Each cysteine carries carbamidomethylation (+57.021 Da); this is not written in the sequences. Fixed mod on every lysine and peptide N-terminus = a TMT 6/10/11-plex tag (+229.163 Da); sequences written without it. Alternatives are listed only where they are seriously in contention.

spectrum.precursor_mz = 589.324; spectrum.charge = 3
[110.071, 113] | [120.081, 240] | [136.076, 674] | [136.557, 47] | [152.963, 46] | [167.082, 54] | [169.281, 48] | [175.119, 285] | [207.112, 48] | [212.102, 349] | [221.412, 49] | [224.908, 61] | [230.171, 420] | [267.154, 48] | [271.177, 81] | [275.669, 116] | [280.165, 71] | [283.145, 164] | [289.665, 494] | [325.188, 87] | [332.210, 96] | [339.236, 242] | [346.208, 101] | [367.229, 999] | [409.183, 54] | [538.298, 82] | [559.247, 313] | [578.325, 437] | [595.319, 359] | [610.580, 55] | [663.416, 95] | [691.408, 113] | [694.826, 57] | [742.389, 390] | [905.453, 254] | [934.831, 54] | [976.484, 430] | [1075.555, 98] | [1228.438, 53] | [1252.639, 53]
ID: HPNIVAYFGSYLR, 99%
Modified residues: only the fixed ones; Formula: C81[13C]4H125N20[15N]O20; Bond coverage: 9 of 12; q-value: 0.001; Observed mass: 1764.950 Da
Matched peaks:
| m/z | ion |
|---|---|
| 175.119 | y1 |
| 538.298 | y4 |
| 595.319 | y5 |
| 742.389 | y6 |
| 905.453 | y7 |
| 976.484 | y8 |
| 1075.555 | y9 |
| 367.229 | b1 |
| 578.325 | b3 |
| 289.665 | b3^2+ |
| 691.408 | b4 |
| 346.208 | b4^2+ |
| 271.177 | y2-17 |
| 339.236 | a1 |
| 663.416 | a4 |
| 212.102 | internal-PN |
| 325.188 | internal-PNI |
| 110.071 | Imm-H |
| 120.081 | Imm-F |
| 136.076 | Imm-Y |
| 230.171 | whole tag |

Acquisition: Taxonomy: Homo sapiens. Conditions of this sample: material: lysate mix of HEK293, K-562, HepG2 cells and placenta; method: kinobeads pull-down, TMT labelled. Protease used: trypsin.